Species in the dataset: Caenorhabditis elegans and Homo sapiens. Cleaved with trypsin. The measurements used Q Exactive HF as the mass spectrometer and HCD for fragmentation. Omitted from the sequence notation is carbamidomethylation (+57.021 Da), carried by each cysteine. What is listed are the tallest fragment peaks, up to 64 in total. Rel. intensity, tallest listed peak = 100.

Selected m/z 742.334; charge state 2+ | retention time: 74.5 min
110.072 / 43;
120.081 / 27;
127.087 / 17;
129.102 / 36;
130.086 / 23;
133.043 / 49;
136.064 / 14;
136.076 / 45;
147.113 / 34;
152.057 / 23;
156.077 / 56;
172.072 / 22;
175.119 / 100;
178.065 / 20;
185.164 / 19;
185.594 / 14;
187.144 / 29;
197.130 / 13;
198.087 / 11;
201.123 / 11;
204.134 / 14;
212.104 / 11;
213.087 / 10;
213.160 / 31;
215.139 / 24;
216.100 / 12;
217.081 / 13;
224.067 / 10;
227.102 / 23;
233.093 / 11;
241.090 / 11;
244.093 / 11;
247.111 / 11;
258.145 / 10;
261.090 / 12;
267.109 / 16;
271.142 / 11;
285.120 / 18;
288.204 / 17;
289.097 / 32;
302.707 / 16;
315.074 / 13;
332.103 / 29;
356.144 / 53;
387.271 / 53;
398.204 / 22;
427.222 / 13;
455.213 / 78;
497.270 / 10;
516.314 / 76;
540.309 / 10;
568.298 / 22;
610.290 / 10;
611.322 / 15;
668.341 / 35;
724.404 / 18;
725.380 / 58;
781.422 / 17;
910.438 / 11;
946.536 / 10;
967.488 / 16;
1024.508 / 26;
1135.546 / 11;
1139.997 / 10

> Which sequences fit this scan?
GNCQGGEIGNVLEH
Assignment confidence: very high
Other candidates: nothing close

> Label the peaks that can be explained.
y1 (156.077); y2 (285.120); y3 (398.204); y4 (497.270); y5 (611.322); y6 (668.341); y7 (781.422); y9 (967.488); y10 (1024.508); b2 (172.072); b3 (332.103); y2-18 (267.109); y11-17 (1135.546); b3-17 (315.074); int GGE (244.093); int GNV (271.142); Imm-H (110.072); Imm-C(cam) (133.043)